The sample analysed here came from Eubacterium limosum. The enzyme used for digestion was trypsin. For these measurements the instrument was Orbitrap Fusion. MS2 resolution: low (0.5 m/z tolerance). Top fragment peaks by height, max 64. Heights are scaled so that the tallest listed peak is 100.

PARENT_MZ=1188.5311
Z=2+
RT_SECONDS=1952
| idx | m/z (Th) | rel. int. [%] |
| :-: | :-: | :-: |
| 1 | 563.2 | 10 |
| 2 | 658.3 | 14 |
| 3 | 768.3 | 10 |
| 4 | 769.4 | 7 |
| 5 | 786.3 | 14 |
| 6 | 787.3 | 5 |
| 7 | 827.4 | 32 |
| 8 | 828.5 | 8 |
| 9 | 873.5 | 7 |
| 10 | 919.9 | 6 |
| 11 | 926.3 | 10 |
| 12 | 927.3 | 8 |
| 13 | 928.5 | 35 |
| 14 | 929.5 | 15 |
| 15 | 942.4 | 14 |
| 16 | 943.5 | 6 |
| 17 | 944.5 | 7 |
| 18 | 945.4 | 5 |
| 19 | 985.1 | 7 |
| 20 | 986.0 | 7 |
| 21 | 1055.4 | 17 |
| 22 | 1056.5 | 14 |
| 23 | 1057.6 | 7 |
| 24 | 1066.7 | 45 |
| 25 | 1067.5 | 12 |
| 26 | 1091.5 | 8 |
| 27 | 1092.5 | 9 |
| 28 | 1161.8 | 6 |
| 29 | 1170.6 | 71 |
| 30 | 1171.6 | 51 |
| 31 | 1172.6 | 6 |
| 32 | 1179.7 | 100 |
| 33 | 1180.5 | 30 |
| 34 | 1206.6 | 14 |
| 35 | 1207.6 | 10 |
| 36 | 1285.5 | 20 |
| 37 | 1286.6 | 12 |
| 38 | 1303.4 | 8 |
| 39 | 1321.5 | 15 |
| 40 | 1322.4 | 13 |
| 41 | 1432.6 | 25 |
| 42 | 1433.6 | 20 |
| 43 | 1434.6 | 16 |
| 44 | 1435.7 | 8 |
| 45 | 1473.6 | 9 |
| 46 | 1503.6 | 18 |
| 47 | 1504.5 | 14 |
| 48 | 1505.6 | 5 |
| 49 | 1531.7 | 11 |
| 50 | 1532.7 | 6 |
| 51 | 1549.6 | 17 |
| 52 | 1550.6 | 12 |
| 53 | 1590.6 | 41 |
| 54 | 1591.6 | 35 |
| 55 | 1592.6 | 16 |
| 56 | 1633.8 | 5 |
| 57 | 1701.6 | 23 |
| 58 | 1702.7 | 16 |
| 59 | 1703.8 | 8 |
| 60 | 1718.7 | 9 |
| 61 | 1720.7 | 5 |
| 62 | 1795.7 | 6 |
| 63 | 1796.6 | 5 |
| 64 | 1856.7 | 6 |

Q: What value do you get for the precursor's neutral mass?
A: The expression (m/z − 1.00728) × 2 evaluates to 2375.048 Da.

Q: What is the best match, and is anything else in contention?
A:
1. EDYLHQSAFDDIDTYSSLEK (confidence 99%)

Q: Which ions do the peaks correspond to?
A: y5 (563.2); y7 +TY (827.4); y8 +D (942.4); y9 +I (1055.4); y10 +D (1170.6); y11 +D (1285.5); y12 +F (1432.6); y13 +A (1503.6); y14 +S (1590.6); y15 +Q (1718.7); y16^2+ +H (928.5); y17^2+ +L (985.1); y18^2+ +Y (1066.7); b5 (658.3); b6 +Q (786.3); b7 +S (873.5); b8 +A (944.5); b9 +F (1091.5); b10 +D (1206.6); b11 +D (1321.5); b12 +I (1434.6); b13 +D (1549.6); y15-NH3 (1701.6); b6-H2O (768.3); b8-H2O (926.3); b11-H2O (1303.4); b14-NH3 (1633.8); b15-H2O (1795.7); parent-H2O^2+ (1179.7); b6 isotope (787.3); y7 isotope (828.5); y8 isotope (943.5); b8 isotope (945.4); y9 isotope (1056.5); y10 isotope (1171.6); b10 isotope (1207.6); y11 isotope (1286.6); b11 isotope (1322.4); y12 isotope (1433.6); b12 isotope (1435.7); y13 isotope (1504.5); b13 isotope (1550.6); y14 isotope (1591.6); y15-NH3 isotope (1702.7)

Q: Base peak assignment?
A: For m/z 1179.7, the assignment is parent-H2O^2+: the whole peptide after loss of water.

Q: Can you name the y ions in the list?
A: y5, y7, y8, y9, y10, y11, y12, y13, y14, y15, y16, y17 and y18.

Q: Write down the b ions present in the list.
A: b5, b6, b7, b8, b9, b10, b11, b12 and b13.

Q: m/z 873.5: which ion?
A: It is b7 at m/z 873.5: the first 7 residues (EDYLHQS), charge 1+.